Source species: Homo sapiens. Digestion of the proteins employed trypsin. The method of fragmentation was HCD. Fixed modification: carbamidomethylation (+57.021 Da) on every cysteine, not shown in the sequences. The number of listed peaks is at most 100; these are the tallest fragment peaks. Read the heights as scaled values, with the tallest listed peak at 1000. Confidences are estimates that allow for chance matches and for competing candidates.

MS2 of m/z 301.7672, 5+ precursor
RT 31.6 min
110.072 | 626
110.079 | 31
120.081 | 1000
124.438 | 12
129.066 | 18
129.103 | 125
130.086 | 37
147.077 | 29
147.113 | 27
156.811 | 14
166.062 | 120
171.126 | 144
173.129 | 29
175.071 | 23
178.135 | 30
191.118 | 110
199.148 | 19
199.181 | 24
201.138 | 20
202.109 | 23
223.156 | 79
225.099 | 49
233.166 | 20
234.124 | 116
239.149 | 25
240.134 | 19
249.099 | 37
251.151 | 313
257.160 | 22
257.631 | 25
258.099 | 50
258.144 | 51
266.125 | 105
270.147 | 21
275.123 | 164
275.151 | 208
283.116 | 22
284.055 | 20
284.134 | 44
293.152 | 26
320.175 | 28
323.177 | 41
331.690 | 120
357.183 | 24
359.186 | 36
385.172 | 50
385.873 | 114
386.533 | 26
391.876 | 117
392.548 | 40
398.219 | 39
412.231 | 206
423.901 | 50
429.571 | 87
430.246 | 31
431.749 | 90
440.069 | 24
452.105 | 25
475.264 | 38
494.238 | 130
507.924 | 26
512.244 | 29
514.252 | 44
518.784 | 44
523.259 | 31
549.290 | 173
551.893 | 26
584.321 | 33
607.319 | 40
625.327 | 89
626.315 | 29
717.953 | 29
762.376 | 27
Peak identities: 110.072 is imm. H; 120.081 is imm. F; 129.103 is y1-H2O; 130.086 is y1-NH3; 147.077 is int SS-CO; 147.113 is y1; 175.071 is int SS; 191.118 is a2; 223.156 is int IH-CO; 225.099 is int HS; 251.151 is int IH; 257.160 is y2-H2O; 258.144 is y2-NH3; 266.125 is int HQ; 275.123 is int HH; 275.151 is y4++; 323.177 is y5-NH3++; 331.690 is y5++; 391.876 is y10+++; 398.219 is int FIH; 412.231 is y3; 429.571 is y11+++; 431.749 is y7++; 475.264 is y8++; 518.784 is y9++; 549.290 is y4
Call: AFIHSSSLIHHQK 0.99
Modifications: none
Molecular formula: C68H105N21O18
Precursor mass error: +3.3 ppm
Matched intensity: 67%
Bond coverage: 9 of 12
From protein: Zinc finger protein 302 (ZNF302, Q9NR11)
Residues: 400-412
Neutral mass: 1503.800 Da